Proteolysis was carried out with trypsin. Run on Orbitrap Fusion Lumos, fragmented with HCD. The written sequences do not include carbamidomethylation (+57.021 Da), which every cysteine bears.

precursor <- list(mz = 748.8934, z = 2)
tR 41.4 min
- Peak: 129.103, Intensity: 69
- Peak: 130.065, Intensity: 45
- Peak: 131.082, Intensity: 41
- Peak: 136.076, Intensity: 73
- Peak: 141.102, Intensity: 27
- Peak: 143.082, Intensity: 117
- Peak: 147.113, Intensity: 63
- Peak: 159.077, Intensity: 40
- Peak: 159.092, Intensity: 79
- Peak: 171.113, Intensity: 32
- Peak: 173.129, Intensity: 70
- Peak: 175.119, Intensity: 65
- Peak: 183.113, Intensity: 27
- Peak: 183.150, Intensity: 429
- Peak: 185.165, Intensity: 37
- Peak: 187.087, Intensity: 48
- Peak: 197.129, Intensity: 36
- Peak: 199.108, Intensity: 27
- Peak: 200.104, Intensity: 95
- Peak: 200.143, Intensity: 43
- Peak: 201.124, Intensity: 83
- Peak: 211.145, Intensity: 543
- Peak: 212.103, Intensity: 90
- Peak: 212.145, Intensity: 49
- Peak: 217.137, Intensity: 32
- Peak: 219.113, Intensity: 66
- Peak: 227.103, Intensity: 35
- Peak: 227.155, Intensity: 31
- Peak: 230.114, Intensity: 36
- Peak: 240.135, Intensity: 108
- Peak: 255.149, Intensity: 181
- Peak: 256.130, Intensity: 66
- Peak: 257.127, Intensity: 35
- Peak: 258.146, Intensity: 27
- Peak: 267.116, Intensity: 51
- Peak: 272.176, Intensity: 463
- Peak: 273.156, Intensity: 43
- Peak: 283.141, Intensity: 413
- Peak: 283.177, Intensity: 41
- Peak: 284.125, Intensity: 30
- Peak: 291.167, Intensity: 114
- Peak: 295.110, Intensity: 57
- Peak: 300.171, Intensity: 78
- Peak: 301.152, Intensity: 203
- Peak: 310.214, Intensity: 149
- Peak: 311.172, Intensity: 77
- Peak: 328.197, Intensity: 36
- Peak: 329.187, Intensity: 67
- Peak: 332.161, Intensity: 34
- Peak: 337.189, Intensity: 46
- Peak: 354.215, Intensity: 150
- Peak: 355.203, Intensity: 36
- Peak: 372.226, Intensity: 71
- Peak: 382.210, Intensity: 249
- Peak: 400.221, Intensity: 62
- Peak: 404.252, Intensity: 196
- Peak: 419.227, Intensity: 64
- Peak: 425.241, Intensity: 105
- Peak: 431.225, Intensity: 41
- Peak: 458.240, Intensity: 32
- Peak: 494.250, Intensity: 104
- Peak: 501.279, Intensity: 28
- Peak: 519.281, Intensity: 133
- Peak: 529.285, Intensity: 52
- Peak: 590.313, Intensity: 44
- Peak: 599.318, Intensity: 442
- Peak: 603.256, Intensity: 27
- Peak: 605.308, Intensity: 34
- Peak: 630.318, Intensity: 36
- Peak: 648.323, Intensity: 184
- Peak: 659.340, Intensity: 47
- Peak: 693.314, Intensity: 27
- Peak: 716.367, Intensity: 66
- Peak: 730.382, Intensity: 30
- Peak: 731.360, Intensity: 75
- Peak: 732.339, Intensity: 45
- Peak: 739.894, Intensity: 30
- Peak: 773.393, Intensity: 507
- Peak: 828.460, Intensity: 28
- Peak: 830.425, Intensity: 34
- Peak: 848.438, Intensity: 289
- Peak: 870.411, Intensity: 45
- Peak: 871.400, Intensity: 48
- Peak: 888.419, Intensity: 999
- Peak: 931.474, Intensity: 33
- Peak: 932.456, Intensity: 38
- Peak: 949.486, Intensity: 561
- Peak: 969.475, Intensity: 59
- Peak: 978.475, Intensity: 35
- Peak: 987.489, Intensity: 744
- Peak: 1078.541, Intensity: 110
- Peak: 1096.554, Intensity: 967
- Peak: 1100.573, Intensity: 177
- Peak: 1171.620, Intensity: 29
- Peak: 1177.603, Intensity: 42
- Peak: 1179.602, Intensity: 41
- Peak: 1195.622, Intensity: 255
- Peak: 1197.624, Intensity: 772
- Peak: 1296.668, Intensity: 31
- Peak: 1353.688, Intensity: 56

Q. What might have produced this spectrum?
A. WIPLVN[Deamidated]GGTTQGPR - very strong

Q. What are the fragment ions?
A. imm W (159.092) | y1 (175.119) | y2-NH3 (255.149) | y2 (272.176) | int QGP (283.141) | b2 (300.171) | int PLV (310.214) | int PLVN[Deamidated] (425.241) | y10++ (494.250) | y12-H2O++ (590.313) | y12++ (599.318) | y7 (716.367) | prec-H2O++ (739.894) | y8 (773.393) | y9-H2O (870.411) | y9-NH3 (871.400) | y9 (888.419) | y10-H2O (969.475) | y10 (987.489) | y11 (1100.573) | y12 (1197.624)

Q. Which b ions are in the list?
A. b2.

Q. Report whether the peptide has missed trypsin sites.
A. It has none.